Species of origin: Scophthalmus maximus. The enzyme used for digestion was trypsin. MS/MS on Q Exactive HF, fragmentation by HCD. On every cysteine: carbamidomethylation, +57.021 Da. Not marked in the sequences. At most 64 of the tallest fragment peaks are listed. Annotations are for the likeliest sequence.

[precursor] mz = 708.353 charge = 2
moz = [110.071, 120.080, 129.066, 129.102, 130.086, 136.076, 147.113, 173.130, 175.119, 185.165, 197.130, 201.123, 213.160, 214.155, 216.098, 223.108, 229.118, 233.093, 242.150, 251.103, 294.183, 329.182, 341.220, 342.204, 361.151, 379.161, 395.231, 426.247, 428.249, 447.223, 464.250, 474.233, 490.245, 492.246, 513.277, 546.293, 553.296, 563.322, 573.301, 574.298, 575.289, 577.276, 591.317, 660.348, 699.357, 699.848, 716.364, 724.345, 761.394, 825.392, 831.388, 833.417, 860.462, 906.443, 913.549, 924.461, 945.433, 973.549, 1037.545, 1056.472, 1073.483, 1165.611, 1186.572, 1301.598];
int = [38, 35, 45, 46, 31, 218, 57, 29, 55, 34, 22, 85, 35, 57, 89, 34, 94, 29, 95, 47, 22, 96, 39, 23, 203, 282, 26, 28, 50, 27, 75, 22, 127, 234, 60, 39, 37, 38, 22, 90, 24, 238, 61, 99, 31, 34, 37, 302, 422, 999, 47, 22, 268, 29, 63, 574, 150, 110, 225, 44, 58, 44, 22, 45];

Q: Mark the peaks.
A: 175.119: y1 +R; 490.245: y4 +PM[Oxidation]A; 577.276: y5 +S; 724.345: y6 +F; 825.392: y7 +T; 924.461: y8 +V; 1037.545: y9 +L; 1165.611: y10 +Q; 251.103: b2 +YS; 379.161: b3 +Q; 492.246: b4 +L; 591.317: b5 +V; 426.247: y4-CH4SO; 513.277: y5-CH4SO; 660.348: y6-CH4SO; 761.394: y7-CH4SO; 860.462: y8-CH4SO; 906.443: y8-H2O; 973.549: y9-CH4SO; 233.093: b2-H2O; 361.151: b3-H2O; 474.233: b4-H2O; 573.301: b5-H2O; 223.108: a2; 464.250: a4; 563.322: a5; 173.130: internal VT-CO; 185.165: internal LV-CO; 201.123: internal VT; 213.160: internal LV; 214.155: internal QL-CO; 216.098: internal SQ; 242.150: internal QL; 329.182: internal SQL; 341.220: internal QLV; 428.249: internal SQLV; 120.080: imm. F; 136.076: imm. Y

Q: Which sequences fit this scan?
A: {"YSQLVTFSPM[Oxidation]AR": "99%"}
Probably co-isolated: IDLQNDYSATFK, 2+, precursor 707.84. Ions: 147.113: y1; 229.118: b2; 294.183: y2; 342.204: b3; 395.231: y3; 553.296: y5; 716.364: y6; 831.388: y7; 945.433: y8; 1186.572: y10; 1301.598: y11